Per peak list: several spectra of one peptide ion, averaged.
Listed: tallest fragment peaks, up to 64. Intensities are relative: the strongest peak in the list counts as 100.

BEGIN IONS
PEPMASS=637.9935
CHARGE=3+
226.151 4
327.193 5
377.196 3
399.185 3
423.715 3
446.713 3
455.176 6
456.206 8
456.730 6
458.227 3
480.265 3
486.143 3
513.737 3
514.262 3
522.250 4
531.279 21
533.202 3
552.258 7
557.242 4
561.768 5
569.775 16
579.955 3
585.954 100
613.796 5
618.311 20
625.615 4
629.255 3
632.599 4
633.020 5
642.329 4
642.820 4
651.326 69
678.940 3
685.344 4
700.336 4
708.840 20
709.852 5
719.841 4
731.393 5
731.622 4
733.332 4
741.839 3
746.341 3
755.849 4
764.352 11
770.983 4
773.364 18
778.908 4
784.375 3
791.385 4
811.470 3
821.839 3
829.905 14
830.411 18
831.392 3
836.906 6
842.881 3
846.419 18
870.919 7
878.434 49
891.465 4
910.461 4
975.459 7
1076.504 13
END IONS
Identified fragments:
y15+++	585.95
y11++	651.33
y15++	878.43
y4+	531.28
y5+	618.31
y12++	708.84
y13++	773.36
y14++ M+1	830.41
y7+	846.42
y14++	829.91
y9+	1076.50
y13-H2O++	764.35
y8+	975.46
int PLEDP	552.26
y6+	731.39
int PKT	327.19
a3+	226.15
y11-H2O++	642.33
y11-NH3++	642.82
y12-NH3++	700.34
y7++	423.72
Top candidate: GVPLEDPKTEDLSQEVR
Confidence: high
Runners-up: nothing close
PTMs: none; Formula: C81H134N22O31; Theoretical neutral mass: 1910.9585 Da; Intensity explained: 69%; Order not fixed by the main ion series: G1-V2, P7-K8, Q14-R17

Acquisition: Source organism: Zea mays. Tandem mass spectra were obtained by CID.